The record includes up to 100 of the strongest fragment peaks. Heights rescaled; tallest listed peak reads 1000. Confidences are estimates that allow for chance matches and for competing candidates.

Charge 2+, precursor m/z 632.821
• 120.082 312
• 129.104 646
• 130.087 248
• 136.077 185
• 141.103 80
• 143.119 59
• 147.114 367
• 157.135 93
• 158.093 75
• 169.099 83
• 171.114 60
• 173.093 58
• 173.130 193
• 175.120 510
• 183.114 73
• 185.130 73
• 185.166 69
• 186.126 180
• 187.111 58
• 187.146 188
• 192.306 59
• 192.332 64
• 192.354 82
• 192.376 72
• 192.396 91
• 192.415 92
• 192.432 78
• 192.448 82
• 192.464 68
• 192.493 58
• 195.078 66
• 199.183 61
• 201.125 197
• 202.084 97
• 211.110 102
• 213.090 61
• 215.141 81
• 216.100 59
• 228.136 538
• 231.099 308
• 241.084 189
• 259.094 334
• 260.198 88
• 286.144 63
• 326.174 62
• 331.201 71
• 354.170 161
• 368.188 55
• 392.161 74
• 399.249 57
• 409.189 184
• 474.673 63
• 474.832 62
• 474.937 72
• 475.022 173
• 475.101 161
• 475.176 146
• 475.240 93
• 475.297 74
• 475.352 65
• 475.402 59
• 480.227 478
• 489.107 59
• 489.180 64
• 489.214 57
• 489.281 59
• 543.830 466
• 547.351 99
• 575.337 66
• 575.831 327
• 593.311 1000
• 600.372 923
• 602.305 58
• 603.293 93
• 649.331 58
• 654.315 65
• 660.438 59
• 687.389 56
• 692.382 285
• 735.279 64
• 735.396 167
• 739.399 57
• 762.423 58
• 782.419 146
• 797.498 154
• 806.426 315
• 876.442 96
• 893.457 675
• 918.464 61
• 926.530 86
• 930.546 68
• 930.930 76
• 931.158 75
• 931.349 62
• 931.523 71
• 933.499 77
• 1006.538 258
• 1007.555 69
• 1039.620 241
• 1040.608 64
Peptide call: EELSNVLAAM[Dioxidation]R
Assignment confidence: fairly high, 85%
Modified residues: dioxidation on M10; Chemical formula: C51H89N15O20S; Monoisotopic mass: 1263.6129 Da; Matched intensity: 32%; Cleavages seen: 8 of 10; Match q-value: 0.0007; Protein's organism: Homo sapiens; Neutral mass: 1263.627 Da
Matched peaks: y5 593.311; y8 893.457; y1 175.120; y4 480.227; b2 259.094; y7 806.426; a2 231.099; y6 692.382; y9 1006.538; b2-18 241.084; y3 409.189; b3-18 354.170; y1-17 158.093; y3-17 392.161; b6-18 654.315

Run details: Sample organism: Homo sapiens. Conditions of this sample: strain: HEK293T; material: cells; treatment: mitomycin C; dose: 100 ng/ml; time: 24 h; extract: tandem affinity purification (streptavidin and S-protein beads). Proteins were proteolysed with trypsin. The fragmentation method was HCD, and the measurements were made on Q Exactive.